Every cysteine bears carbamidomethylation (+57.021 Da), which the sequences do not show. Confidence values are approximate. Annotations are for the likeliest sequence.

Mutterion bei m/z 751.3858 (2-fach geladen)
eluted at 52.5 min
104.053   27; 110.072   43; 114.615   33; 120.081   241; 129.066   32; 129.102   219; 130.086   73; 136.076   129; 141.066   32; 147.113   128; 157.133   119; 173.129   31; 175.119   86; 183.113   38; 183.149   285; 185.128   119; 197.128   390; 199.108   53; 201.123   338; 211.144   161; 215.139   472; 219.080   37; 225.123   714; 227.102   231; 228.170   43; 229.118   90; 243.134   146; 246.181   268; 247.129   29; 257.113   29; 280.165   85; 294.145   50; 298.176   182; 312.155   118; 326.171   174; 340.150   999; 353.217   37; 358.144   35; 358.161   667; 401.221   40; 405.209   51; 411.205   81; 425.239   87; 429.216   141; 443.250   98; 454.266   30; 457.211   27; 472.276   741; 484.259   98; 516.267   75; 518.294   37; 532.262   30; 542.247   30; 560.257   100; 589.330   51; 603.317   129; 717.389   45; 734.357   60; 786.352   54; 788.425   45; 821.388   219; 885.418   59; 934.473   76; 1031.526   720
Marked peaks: 147.113 y1+, 246.181 y2+, 472.276 y4+, 603.317 y5+, 734.357 y6+, 821.388 y7+, 934.473 y8+, 1031.526 y9+, 516.267 y9++, 243.134 b2+, 358.161 b3+, 129.102 y1-H2O+, 130.086 y1-NH3+, 228.170 y2-H2O+, 454.266 y4-H2O+, 225.123 b2-H2O+, 340.150 b3-H2O+, 215.139 a2+, 173.129 internal-LS-CO, 183.113 internal-LS-H2O, 183.149 internal-IP-CO, 199.108 internal-PE-CO, 201.123 internal-LS, 211.144 internal-IP, 219.080 internal-SM, 227.102 internal-PE, 229.118 internal-LD, 280.165 internal-PLS-H2O, 298.176 internal-PLS, 326.171 internal-DIP, 358.144 internal-MPE, 429.216 internal-PLSM, 457.211 internal-MPEV, 560.257 internal-PLSMM, 104.053 imm(M)
Possible sequences:
1. ELDIPLSMMPEVK: 99%
Precursor mass error: +0.2 ppm
Explained intensity: 77%
Backbone bonds with an ion: 10 of 12
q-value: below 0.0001
Measured neutral mass: 1500.757 Da
Order not fixed by the main ion series: E1-L2, P10-E11
Likely also present: ALISVSDKTGIVEFAQALTER/3 at m/z 750.08, with 175.119 y1+, 185.128 b2+, 405.209 y3+, 518.294 y4+, 589.330 y5+, 717.389 y6+, 788.425 y7+

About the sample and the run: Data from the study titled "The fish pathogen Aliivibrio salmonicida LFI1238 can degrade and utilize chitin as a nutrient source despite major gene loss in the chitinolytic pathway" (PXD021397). Material from Aliivibrio salmonicida LFI1238 was analysed. Recorded for this sample: strain: LFI1238; medium: minimal medium with 1% beta-chitin as sole carbon source; time: mid-exponential phase. Proteins were cut into peptides with trypsin. Fragment spectra were generated by HCD and measured on Q Exactive.